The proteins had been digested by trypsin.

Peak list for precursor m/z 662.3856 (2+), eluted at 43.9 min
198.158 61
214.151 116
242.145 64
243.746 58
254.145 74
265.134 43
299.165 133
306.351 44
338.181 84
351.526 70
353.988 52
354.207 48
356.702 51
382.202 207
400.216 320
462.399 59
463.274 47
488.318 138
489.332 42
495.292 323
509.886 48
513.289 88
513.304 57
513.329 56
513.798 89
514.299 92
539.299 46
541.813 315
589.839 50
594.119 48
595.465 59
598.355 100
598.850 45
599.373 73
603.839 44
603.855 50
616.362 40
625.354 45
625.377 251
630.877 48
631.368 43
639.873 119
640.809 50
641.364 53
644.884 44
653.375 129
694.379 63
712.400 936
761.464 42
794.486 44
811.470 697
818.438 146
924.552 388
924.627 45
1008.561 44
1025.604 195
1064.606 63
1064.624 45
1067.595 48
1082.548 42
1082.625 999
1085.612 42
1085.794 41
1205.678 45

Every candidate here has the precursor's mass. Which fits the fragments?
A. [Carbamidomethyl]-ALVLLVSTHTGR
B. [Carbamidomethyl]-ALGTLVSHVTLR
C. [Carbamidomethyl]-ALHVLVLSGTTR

Which one? B, [Carbamidomethyl]-ALGTLVSHVTLR. Ion types: b and y; matched: 3 for A, 12 for B and 3 for C.

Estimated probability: 85%
Fragment assignments: 1082.625 y10 | 712.400 y6 | 811.470 y7 | 924.552 y8 | 495.292 b5-H2O | 400.216 b4 | 541.813 y10(2+) | 625.377 y5 | 382.202 b4-H2O | 1025.604 y9 | 818.438 b8-H2O | 488.318 y4 | 299.165 b3 | 653.375 precursor-H2O(2+) | 214.151 a2 | 598.355 y11(2+) | 338.181 internal HVT | 242.145 b2 | 513.304 b5 | 356.702 y6(2+) | 589.839 y11-NH3(2+) | 1064.624 y10-H2O | 1008.561 y9-NH3